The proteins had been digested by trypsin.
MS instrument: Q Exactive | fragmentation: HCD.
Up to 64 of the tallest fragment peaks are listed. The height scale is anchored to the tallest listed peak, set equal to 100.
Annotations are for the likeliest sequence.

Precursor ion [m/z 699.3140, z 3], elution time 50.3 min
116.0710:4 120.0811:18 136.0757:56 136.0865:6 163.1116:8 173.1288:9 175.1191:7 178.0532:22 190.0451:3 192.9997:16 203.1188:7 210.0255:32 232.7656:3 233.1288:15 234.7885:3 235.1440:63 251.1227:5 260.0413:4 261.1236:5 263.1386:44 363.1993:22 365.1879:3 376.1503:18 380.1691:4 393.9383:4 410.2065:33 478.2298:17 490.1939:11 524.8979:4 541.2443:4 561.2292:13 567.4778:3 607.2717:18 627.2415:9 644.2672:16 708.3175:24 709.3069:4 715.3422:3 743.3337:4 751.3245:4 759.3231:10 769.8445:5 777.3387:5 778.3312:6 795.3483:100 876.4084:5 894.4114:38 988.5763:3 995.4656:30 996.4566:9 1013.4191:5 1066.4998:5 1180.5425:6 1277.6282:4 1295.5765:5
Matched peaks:
120.0811 imm(F)
136.0757 imm(Y)
175.1191 y(1)
233.1288 internal PY-CO
235.1440 a(2)
261.1236 internal PY
263.1386 b(2)
363.1993 y(3)
376.1503 internal PYD
410.2065 b(3)
478.2298 y(4)
490.1939 internal PYDN
541.2443 b(4)
561.2292 internal PYDNA
607.2717 y(5)
708.3175 y(6)
769.8445 y(14)-NH3^2
777.3387 y(7)-H2O
778.3312 y(7)-NH3
795.3483 y(7)
876.4084 y(8)-H2O
894.4114 y(8)
995.4656 y(9)
1013.4191 b(8)-NH3
1066.4998 y(10)
1180.5425 y(11)
1295.5765 y(12)
Matches:
#1 YVFMPYDNATVSTEDTSR, probability 99%
Elemental formula: C91H134N22O33S | Calculated monoisotopic mass: 2094.9204 Da | Backbone bonds with an ion: 14 of 17 | Observed mass: 2094.920 Da